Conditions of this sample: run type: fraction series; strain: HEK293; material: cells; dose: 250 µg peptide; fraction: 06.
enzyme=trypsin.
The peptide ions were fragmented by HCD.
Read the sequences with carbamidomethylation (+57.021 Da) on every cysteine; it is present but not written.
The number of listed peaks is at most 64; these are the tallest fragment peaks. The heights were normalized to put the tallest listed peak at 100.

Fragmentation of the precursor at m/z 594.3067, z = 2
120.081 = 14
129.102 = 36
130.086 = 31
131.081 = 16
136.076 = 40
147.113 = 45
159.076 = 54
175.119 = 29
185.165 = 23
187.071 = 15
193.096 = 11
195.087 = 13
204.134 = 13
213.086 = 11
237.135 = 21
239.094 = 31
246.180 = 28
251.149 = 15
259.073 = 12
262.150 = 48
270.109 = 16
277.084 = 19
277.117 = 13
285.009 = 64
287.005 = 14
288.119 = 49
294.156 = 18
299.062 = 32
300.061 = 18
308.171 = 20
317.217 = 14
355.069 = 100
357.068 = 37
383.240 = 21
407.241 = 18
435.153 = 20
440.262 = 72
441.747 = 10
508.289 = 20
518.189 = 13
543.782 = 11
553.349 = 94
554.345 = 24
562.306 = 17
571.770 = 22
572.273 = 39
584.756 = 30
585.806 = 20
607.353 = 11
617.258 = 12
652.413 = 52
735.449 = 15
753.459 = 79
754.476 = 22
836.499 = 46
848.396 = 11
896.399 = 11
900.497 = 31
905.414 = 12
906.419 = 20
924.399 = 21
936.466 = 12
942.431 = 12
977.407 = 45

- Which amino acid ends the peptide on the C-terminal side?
  Lysine (K)

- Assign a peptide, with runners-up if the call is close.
  * TGEM[+15.9949]TVLGHVK, probability 0.99

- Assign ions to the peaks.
  y1-H2O 129.102
y1-NH3 130.086
a2 131.081
y1 147.113
b2 159.076
y2 246.180
b3-H2O 270.109
b3 288.119
GHV internal 294.156
LGH internal 308.171
y3 383.240
VLGH internal 407.241
b4 435.153
y4 440.262
y8-H2O++ 441.747
b5-H2O 518.189
y10++ 543.782
y5 553.349
precursor-CH4SO++ 562.306
b6-H2O 617.258
y6 652.413
y7-H2O 735.449
y7 753.459
y8-CH4SO 836.499
y8 900.497
b9 942.431

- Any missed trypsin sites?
  Missed sites: 0.